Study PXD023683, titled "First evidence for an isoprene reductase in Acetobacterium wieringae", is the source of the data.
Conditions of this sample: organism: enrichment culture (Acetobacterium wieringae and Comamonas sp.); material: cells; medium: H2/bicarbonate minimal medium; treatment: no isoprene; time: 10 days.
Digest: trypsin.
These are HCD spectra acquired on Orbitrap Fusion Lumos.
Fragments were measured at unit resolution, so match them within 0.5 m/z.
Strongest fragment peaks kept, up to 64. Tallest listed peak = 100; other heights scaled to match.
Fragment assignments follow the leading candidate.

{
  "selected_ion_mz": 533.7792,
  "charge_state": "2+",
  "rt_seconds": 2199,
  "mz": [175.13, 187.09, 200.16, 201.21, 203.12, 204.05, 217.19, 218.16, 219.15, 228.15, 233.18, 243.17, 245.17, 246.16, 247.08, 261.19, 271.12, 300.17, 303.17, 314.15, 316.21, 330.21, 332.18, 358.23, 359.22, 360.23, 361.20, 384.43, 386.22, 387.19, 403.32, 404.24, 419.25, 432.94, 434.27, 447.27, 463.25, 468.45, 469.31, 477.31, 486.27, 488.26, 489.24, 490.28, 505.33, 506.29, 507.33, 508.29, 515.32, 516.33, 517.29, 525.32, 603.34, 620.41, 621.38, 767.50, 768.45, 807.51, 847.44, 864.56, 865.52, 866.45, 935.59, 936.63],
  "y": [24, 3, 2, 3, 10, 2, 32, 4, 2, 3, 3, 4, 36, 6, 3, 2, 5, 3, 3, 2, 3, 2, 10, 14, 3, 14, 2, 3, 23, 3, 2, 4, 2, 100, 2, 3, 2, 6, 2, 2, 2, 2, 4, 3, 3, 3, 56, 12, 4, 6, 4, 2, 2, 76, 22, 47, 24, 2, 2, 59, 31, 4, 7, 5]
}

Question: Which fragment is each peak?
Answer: y_1 or a_2 (175.13), b_2 (203.12), b_3 (300.17), y_2 (303.17), y_3 (360.23), y_3 isotope (361.20), a_4 (419.25), y_7++ (432.94), b_4 (447.27), y_8++ (468.45), y_4 (507.33), y_4 isotope (508.29), y_5 (620.41), y_5 isotope (621.38), y_6 (767.50), y_6 isotope (768.45), y_7 (864.56), y_7 isotope (865.52), y_8 (935.59), y_8 isotope (936.63)

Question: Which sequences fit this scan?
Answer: MAPFIFGQR (near certain)